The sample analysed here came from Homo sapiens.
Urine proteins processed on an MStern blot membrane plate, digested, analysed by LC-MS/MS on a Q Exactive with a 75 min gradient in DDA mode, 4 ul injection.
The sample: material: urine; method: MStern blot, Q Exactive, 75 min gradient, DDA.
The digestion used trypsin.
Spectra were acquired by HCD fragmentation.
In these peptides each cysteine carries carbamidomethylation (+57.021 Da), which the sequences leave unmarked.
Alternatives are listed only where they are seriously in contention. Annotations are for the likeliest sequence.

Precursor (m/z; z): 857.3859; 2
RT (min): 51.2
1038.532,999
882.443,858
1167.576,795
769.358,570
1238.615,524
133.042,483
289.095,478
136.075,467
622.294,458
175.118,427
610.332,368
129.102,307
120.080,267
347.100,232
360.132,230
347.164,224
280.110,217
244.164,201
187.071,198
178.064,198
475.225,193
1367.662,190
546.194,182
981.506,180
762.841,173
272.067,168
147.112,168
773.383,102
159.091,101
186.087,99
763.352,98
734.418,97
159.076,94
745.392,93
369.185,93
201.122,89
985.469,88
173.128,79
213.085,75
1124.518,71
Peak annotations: imm F = 120.080, imm C(cam) = 133.042, a2 = 159.076, y1 = 175.118, internal QG = 186.087, b2 = 187.071, internal CQ = 289.095, b3 = 347.100, y3 = 347.164, internal CQA = 360.132, y4 = 475.225, b5 = 546.194, y5 = 622.294, y6 = 769.358, y7 = 882.443, y8 = 981.506, y9 = 1038.532, y10 = 1167.576, y11 = 1238.615
Potential peptides:
* GECQAEGVLFFQGDR isolated at M+1 (confidence 85%)
Modifications: only the fixed ones; Explained intensity: 69%; Organism: Homo sapiens; Precursor neutral mass: 1712.757 Da (M+1 peak); Residues the ladder does not order: G1-E2, G13-D14